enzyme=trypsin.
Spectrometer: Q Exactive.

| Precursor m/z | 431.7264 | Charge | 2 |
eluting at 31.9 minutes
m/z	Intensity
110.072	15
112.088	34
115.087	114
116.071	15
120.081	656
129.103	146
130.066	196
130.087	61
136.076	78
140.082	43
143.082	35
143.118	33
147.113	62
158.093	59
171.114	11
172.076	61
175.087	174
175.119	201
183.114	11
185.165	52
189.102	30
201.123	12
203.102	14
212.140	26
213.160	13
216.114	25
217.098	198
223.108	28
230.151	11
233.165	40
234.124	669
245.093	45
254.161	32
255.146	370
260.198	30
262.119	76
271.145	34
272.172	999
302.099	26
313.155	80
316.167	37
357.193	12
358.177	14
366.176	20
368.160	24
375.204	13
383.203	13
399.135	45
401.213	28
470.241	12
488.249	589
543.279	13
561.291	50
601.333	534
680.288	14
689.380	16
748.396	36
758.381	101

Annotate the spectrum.
112.09 immonium R-NH3, 120.08 immonium F, 158.09 y1-NH3, 175.12 y1, 183.11 internal-IS-H2O, 201.12 internal-IS, 234.12 a2, 245.09 b2-NH3, 254.16 y2-H2O, 255.15 y2-NH3, 262.12 b2, 272.17 y2, 357.19 b3-H2O, 358.18 b3-NH3, 375.20 b3, 383.20 y3-H2O, 401.21 y3, 470.24 y4-H2O, 488.25 y4, 601.33 y5, 748.40 y6

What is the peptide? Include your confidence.
NFISEPR
Confidence in the match: high, 99%

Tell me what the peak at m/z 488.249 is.
At m/z 488.249: y4, corresponding to the last 4 residues (SEPR), charge 1+.

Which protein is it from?
HAMP domain protein (TPHV1_70002, A0A0B7GWS7, Treponema phagedenis), residues 153 to 159 (shared; other genes: 1).

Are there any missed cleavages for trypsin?
There are none.

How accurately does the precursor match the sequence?
Theory gives m/z 431.7245; the error is then +4.4 ppm.